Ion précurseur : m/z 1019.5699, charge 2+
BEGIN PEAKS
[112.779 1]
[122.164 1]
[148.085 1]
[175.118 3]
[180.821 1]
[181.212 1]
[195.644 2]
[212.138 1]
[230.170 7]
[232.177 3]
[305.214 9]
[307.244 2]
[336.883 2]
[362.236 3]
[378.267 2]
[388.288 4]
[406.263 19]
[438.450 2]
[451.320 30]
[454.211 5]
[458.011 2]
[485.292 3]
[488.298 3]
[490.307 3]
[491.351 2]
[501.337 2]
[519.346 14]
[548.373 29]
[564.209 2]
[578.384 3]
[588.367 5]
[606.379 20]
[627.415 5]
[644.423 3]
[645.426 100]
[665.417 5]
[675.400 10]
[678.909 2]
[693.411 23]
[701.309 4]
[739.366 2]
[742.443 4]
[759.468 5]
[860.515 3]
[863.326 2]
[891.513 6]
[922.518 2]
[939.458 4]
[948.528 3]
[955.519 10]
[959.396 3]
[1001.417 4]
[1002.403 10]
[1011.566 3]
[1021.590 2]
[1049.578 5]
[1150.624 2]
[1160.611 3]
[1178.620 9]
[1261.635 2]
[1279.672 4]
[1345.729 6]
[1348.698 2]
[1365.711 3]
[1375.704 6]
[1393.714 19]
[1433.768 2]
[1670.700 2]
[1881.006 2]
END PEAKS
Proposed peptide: (tmtpro)-TLSSPTGTETNPPK(tmtpro) 0.99
Modified residues: a TMTpro tag on the N-terminus and a TMTpro tag on K14; Mass error: +0.6 ppm; Explained intensity: 76%; Protein match: Cordon-bleu protein-like 1 (Cobll1, Q3UMF0); Protein's organism: Mus musculus; Measured neutral mass: 2037.125 Da; Stretches of unproven order: P5-T6
Peak annotations:
- 305.21: whole tag
- 378.27: a(1)
- 406.26: b(1)
- 451.32: y(1)
- 491.35: a(2)
- 501.34: b(2)-H2O
- 519.35: b(2)
- 548.37: y(2)
- 578.38: a(3)
- 588.37: b(3)-H2O
- 606.38: b(3)
- 627.42: y(3)-H2O
- 645.43: y(3)
- 665.42: a(4)
- 675.40: b(4)-H2O
- 693.41: b(4)
- 742.44: y(4)-NH3
- 759.47: y(4)
- 860.52: y(5)
- 891.51: b(6)
- 948.53: b(7)
- 1021.59: a(8)
- 1049.58: b(8)
- 1150.62: a(9)
- 1160.61: b(9)-H2O
- 1178.62: b(9)
- 1279.67: b(10)
- 1345.73: y(10)
- 1365.71: a(11)
- 1375.70: b(11)-H2O
- 1393.71: b(11)

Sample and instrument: The sample was sourced from Mus musculus. Sample conditions: strain: C57BL/6J; genotype: wild type; mixed in run: ages 6, 15, 24 and 30 months. Digestion of the proteins employed trypsin. Data were collected on Orbitrap Fusion Lumos.